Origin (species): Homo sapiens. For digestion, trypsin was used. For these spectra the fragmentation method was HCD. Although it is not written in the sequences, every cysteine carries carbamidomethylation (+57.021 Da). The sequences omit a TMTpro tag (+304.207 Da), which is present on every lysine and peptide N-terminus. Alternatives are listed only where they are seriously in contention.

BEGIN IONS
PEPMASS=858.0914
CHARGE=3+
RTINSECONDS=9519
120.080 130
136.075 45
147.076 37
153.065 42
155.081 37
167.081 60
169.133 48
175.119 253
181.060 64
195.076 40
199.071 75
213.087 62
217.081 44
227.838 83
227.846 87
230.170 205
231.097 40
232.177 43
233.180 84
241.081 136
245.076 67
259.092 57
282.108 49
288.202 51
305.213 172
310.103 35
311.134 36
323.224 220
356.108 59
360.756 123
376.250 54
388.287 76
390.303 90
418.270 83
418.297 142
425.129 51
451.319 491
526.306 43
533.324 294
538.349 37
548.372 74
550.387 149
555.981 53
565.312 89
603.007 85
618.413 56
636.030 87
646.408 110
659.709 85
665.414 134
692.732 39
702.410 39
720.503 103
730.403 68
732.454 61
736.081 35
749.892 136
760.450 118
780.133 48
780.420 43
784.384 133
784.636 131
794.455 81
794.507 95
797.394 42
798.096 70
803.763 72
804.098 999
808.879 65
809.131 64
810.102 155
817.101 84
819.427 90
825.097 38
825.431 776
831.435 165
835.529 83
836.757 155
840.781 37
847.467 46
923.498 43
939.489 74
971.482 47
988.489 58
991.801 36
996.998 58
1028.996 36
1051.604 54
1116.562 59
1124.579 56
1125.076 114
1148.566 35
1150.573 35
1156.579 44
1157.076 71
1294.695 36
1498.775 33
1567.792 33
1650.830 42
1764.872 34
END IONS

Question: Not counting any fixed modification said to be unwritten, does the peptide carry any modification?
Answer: Yes; oxidation on M5 and phosphorylation on S6.

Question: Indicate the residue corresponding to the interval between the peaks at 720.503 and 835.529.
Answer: Difference 115.026, in line with aspartate (D) (residue mass 115.027).

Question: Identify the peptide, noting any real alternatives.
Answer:
#1 IDINM(+15.99)S(+79.97)GFNETDDLKR: 99%

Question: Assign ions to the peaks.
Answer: prec-H3PO4+++ 825.43; b2 533.32; y1 175.12; intact tag 305.21; prec-CH4SO+++ 836.76; b1 418.30; y10++ 749.89; F immonium 120.08; y3++ 360.76; b4 760.45; b3 646.41; y3 720.50; a1 390.30; y4 835.53; y4++ 418.27; a4 732.45; a3 618.41; y6 1051.60; y14-H3PO4++ 971.48; y6++ 526.31; y15-H3PO4++ 1029.00; y8 1294.70; y11-H3PO4 1567.79; y10 1498.78

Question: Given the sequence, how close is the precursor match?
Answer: The error is -0.5 ppm relative to the theoretical m/z of 858.0918.